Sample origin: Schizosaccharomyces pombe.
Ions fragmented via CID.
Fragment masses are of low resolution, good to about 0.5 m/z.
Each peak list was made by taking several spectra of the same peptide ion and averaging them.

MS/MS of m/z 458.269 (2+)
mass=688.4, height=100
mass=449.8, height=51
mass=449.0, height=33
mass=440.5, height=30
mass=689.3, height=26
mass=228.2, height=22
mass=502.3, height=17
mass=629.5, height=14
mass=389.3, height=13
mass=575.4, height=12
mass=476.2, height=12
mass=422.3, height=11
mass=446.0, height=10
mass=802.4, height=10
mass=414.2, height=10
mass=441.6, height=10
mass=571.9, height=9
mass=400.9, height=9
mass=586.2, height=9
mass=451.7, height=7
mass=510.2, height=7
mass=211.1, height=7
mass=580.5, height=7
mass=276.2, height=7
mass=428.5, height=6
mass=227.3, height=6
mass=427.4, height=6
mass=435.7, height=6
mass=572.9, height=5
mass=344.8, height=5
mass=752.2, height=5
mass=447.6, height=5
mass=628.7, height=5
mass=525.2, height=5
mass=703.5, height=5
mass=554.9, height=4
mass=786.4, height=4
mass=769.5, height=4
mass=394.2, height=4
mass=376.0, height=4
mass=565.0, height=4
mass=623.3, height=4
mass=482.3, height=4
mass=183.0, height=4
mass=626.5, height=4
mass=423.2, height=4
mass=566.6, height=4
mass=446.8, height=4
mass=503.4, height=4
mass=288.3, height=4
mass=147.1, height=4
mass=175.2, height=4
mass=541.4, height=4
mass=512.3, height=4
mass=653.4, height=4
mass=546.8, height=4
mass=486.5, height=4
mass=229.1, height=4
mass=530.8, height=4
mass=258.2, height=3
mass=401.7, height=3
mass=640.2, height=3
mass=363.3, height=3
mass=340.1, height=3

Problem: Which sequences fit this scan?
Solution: LNWILEK
Conf.: confident, 99%
Could also be: none

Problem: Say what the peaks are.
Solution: 147.1 = y1 | 211.1 = b2-NH3 | 228.2 = b2 | 258.2 = y2-H2O | 276.2 = y2 | 389.3 = y3 | 414.2 = b3 | 449.0 = parent-H2O²⁺ | 502.3 = y4 | 503.4 = y4 13C | 510.2 = b4-NH3 | 623.3 = b5-NH3 | 688.4 = y5 | 689.3 = y5 13C | 769.5 = b6 | 802.4 = y6

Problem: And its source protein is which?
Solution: Lanosterol synthase erg7 (erg7, Q10231), residues 293 to 299.

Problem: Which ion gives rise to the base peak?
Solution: mz=688.4; ion=y5; description=the last 5 residues (WILEK), charge 1+

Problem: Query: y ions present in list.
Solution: y1, y2, y3, y4, y5 and y6.

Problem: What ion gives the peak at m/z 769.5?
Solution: For m/z 769.5, the assignment is b6: the first 6 residues (LNWILE), charge 1+.